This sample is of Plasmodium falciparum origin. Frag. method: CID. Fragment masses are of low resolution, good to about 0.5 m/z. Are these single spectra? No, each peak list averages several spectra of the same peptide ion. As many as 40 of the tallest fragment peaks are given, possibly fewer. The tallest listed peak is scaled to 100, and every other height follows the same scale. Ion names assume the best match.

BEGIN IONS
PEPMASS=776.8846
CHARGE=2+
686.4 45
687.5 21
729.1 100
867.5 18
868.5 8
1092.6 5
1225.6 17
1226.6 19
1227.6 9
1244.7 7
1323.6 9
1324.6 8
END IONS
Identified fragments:
ion	m/z
y6	686.4
y12	1323.6
b8	867.5
y12-H3PO4	1225.6
b11-H3PO4	1092.6
y6 iso1	687.5
b8 iso1	868.5
y12 iso1	1324.6
ID: TKS[Phospho]NGEGLPLLSEK
Posterior probability: 55%
Other possibilities: anything else [45%]